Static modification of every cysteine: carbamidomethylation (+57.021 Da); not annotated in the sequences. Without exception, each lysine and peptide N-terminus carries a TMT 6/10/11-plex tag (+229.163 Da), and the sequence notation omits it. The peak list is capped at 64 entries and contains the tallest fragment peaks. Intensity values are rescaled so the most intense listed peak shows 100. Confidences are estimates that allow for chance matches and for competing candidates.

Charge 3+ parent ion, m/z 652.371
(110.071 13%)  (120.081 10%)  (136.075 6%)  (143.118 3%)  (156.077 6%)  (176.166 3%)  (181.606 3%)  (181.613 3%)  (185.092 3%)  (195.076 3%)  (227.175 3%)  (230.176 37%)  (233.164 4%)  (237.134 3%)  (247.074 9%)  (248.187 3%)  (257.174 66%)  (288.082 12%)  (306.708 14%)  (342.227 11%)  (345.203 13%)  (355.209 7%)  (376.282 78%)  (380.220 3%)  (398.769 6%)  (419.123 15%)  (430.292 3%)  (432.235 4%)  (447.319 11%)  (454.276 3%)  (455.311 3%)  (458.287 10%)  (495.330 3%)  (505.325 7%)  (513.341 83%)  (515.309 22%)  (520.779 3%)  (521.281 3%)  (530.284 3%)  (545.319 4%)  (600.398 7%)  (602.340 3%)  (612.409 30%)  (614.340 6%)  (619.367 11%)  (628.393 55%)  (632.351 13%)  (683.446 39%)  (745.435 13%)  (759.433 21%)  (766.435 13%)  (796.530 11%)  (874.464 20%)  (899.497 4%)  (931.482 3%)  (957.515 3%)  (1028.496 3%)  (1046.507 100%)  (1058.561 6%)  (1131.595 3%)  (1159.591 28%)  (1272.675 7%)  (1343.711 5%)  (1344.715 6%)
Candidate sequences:
1) DIGIMDGDLLAVHK (0.90)
Chemical formula: C81[13C]8H149N19[15N]2O25S | Matched intensity: 76% | Backbone bonds with an ion: 13 of 13 | Protein: LexA repressor (lexA, P0A7C4) | Position in protein: 122-135 | Species: Escherichia coli
Fragment matches:
- imm. H, 110.071
- int(LL), 227.175
- int(VH), 237.134
- int(MD), 247.074
- y2 2+, 257.174
- int(DGD), 288.082
- y3 2+, 306.708
- y4 2+, 342.227
- b1, 345.203
- y1, 376.282
- y5 2+, 398.769
- a2, 430.292
- y6 2+, 455.311
- b2, 458.287
- y2-H2O, 495.330
- y2, 513.341
- b3, 515.309
- a4, 600.398
- y3, 612.409
- b4, 628.393
- y4, 683.446
- b5, 759.433
- y5, 796.530
- b6, 874.464
- b7, 931.482
- b8-H2O, 1028.496
- b8, 1046.507
- a9, 1131.595
- b9, 1159.591
- b10, 1272.675
- b11, 1343.711
- b11 iso1, 1344.715

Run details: The biological source of the sample is Escherichia coli. The study tests how a high-abundance recombinant protein (BSA) interferes with quantification of E. coli host cell proteins in TMT-multiplexed carrier-proteome experiments. It compares MS2 and MS3 (SPS with real-time search) acquisition methods and introduces an interference detection channel to flag co-isolation and co-fragmentation. Sample conditions: strain: DH5-alpha; material: cell lysate digest; medium: LB broth. The digest was prepared with trypsin. Mass spectrometer Orbitrap Fusion, fragmentation HCD.